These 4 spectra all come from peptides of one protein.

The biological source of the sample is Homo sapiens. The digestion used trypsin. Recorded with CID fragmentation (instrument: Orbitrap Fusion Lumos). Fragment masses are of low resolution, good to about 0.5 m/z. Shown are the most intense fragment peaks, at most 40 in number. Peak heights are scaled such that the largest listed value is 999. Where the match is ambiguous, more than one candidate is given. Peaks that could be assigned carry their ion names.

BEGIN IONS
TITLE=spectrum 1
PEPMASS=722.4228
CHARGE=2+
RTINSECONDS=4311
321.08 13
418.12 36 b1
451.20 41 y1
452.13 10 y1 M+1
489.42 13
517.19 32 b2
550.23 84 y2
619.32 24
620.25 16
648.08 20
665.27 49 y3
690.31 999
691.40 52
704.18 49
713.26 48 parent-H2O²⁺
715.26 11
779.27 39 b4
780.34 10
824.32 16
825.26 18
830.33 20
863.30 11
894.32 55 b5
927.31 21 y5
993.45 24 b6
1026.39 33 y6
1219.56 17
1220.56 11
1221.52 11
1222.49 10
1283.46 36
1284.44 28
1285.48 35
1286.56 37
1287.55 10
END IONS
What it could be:
#1 (tmtpro)-LVM(ox)DDVK(tmtpro)	99%

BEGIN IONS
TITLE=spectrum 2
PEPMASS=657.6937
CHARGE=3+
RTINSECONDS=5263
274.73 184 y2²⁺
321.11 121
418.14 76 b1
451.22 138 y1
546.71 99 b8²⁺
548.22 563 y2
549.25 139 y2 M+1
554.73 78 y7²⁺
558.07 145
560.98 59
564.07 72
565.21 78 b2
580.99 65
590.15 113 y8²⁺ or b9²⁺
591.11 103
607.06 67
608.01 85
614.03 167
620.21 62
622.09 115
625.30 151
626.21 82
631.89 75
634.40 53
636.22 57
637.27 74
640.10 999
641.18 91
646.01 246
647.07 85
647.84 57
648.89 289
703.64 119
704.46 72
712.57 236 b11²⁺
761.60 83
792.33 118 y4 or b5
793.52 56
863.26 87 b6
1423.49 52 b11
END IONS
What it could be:
#1 (tmtpro)-LFGGLANDSEDPK(tmtpro)	99%

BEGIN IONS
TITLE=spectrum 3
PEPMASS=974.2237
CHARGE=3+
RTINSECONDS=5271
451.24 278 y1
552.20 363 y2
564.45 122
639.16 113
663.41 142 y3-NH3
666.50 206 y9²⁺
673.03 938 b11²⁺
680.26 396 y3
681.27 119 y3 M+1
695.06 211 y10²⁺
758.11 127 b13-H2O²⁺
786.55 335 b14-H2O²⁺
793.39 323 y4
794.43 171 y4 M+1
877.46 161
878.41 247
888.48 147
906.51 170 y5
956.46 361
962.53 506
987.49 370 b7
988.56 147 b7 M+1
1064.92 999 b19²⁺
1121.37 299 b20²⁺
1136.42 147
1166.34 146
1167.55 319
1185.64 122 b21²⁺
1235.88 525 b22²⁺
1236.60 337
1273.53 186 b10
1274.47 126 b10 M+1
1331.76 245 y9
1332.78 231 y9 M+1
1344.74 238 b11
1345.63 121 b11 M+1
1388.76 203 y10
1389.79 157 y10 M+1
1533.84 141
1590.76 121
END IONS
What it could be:
#1 (tmtpro)-PVQTSAVTGQASTGPVTQIIQTK(tmtpro)	99%

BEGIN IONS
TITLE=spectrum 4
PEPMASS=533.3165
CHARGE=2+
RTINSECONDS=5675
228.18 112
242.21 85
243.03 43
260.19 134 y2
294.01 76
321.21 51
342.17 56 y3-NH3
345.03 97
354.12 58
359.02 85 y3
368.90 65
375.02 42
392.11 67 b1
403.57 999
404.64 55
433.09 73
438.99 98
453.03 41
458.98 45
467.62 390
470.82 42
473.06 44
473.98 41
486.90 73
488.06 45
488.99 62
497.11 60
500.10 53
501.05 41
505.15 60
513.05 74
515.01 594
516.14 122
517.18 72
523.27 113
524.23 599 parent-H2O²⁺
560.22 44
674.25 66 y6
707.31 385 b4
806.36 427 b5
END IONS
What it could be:
#1 (tmtpro)-SPAFVQL	98%

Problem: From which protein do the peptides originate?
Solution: Host cell factor 1 (HCFC1, P51610).